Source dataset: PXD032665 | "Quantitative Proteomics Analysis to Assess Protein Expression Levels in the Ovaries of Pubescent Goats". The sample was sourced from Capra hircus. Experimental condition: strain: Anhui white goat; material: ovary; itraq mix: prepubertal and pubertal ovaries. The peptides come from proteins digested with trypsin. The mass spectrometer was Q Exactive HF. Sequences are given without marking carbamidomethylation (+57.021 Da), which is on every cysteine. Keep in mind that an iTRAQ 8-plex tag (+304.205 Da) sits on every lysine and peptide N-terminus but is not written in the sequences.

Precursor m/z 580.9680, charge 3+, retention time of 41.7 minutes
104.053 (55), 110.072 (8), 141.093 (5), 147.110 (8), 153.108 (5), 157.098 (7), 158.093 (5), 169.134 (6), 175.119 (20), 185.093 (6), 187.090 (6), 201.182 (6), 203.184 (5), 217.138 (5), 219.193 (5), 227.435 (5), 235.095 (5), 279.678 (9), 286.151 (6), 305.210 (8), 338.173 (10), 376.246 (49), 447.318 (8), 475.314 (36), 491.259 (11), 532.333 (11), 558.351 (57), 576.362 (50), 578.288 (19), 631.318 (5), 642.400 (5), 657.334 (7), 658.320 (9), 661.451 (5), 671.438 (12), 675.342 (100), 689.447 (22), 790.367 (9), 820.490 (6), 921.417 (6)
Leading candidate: AVTIMMDPSSTQR (confidence 99%)
PTMs: only the fixed ones
Calculated monoisotopic mass: 1739.8853 Da
Bonds covered: 10 of 12
Measured neutral mass: 1739.882 Da
Peak identities: y6 675.342, b3-H2O 558.351, Imm-M 104.053, b3 576.362, b1 376.246, b2 475.314, b4 689.447, y1 175.119, y5 578.288, b4-H2O 671.438, y4 491.259, y6 2+ 338.173, y7 790.367, y6-NH3 658.320, a2 447.318, intact tag 305.210, y6-H2O 657.334, int PS-CO 157.098, b5 820.490, y8 921.417, int PS 185.093, y2-NH3 286.151, y1-NH3 158.093, a4 661.451